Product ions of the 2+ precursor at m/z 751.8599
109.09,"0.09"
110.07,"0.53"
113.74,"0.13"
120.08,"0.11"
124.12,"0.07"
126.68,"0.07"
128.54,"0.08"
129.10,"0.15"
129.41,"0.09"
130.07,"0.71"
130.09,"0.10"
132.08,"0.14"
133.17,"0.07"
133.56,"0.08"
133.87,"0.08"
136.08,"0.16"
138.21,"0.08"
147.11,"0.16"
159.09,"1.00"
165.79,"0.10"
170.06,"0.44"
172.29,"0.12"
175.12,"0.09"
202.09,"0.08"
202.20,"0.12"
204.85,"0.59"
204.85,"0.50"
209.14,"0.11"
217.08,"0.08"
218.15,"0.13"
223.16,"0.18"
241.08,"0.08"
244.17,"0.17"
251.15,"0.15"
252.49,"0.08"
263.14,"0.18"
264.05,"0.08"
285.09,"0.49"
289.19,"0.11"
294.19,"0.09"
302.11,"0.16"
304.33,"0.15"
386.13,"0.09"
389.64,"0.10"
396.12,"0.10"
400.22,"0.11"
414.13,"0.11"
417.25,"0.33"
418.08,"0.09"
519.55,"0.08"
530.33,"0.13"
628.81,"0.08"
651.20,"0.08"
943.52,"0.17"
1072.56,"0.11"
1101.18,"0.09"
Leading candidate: WDEEGNEIIQAAK (99%)
Mods: none | Calculated mass: 1501.7049 Da | Error: +0.2 ppm | Intensity explained: 27% | Bonds covered: 8 of 12 | Observed mass: 1501.705 Da
Peak assignments:
- y1, 147.11
- y2, 218.15
- y3, 289.19
- y4, 417.25
- y5, 530.33
- y9, 943.52
- y10, 1072.56
- b2, 302.11
- y1-H2O, 129.10
- y1-NH3, 130.09
- y4-NH3, 400.22
- imm W, 159.09

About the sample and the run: The digest was prepared with trypsin. The instrument in this experiment was Q Exactive.